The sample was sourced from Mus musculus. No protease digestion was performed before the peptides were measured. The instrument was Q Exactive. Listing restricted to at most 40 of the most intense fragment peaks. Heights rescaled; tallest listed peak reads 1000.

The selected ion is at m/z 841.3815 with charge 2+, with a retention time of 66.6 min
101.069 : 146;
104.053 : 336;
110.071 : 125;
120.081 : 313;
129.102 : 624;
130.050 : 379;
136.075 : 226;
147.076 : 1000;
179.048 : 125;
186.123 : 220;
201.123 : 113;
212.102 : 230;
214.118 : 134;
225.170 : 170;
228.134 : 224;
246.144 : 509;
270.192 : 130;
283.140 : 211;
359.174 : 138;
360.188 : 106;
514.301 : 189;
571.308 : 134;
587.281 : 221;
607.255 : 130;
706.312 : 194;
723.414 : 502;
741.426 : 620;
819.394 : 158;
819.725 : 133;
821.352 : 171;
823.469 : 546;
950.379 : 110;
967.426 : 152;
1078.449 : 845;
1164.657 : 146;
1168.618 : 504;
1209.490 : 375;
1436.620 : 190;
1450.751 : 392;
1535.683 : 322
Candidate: MSMKEVDEQMLNVQ
Probability: 99%
PTMs: none; Formula: C68H116N18O25S3; Calculated mass: 1680.7521 Da; Bonds covered: 7 of 13; Measured neutral mass: 1680.748 Da; Order not shown by the fragments: M1-E5, V6-D7, E8-Q9
Fragment matches:
101.069 : 146 n/a;
104.053 : 336 M immonium;
110.071 : 125 n/a;
120.081 : 313 n/a;
129.102 : 624 n/a;
130.050 : 379 y1-NH3+;
136.075 : 226 n/a;
147.076 : 1000 y1+;
179.048 : 125 n/a;
186.123 : 220 int. NV-CO;
201.123 : 113 n/a;
212.102 : 230 n/a;
214.118 : 134 int. NV;
225.170 : 170 n/a;
228.134 : 224 y2-H2O+;
246.144 : 509 y2+;
270.192 : 130 n/a;
283.140 : 211 n/a;
359.174 : 138 int. MLN;
360.188 : 106 y3+;
514.301 : 189 n/a;
571.308 : 134 n/a;
587.281 : 221 y5-NH3+;
607.255 : 130 b5+;
706.312 : 194 n/a;
723.414 : 502 n/a;
741.426 : 620 n/a;
819.394 : 158 n/a;
819.725 : 133 n/a;
821.352 : 171 b7+;
823.469 : 546 n/a;
950.379 : 110 n/a;
967.426 : 152 n/a;
1078.449 : 845 b9+;
1164.657 : 146 n/a;
1168.618 : 504 n/a;
1209.490 : 375 b10+;
1436.620 : 190 b12+;
1450.751 : 392 n/a;
1535.683 : 322 b13+